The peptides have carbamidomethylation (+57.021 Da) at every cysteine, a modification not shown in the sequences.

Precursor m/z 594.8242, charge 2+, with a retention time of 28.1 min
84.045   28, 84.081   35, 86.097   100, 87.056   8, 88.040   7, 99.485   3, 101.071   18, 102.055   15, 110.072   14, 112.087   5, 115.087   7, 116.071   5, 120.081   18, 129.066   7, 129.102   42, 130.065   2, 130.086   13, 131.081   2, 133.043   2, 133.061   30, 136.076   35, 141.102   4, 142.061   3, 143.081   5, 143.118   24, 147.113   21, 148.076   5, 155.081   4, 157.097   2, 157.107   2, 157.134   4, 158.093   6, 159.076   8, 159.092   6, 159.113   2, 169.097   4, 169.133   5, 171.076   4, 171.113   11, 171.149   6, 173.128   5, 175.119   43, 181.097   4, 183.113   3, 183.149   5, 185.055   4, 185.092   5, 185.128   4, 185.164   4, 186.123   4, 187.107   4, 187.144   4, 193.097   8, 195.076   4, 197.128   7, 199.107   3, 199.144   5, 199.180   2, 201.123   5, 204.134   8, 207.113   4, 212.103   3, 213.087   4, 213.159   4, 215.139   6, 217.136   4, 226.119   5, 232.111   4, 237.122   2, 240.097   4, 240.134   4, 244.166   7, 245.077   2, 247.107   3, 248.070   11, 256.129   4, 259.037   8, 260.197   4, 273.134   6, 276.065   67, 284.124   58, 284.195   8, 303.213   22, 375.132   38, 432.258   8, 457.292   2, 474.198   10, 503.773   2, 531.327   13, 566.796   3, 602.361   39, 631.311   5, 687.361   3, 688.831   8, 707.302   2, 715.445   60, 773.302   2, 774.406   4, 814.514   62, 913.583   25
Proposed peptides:
* DCVVLAVEKR, probability 0.99
Modifications: only the fixed ones
Chemical formula: C50H89N15O16S
Monoisotopic mass: 1187.6332 Da
Precursor mass error: +0.5 ppm
Backbone bonds with an ion: 8 of 9
Organism: Phaeodactylum tricornutum
Precursor neutral mass: 1187.634 Da
Peak annotations: Imm-E-18 84.05, Imm-K-17 84.08, Imm-L/I 86.10, a1 88.04, Imm-E 102.06, Imm-R-17 112.09, Imm-C(cam) 133.04, AV-28 internal 143.12, y1-18 157.11, LA-28 internal 157.13, y1-17 158.09, AV internal 171.11, VV-28 internal 171.15, y1 175.12, LA internal 185.13, VL-28 internal 185.16, VV internal 199.14, VL internal 213.16, a2 248.07, b2 276.07, VLA internal 284.20, y2 303.21, b3 375.13, y3 432.26, y8^2 457.29, b4 474.20, y4 531.33, y5 602.36, y6 715.45, y7 814.51, y8 913.58

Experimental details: Sample from Phaeodactylum tricornutum. Experimental condition: material: cells. For digestion, trypsin was used. The mass spectrometer was Q Exactive Plus.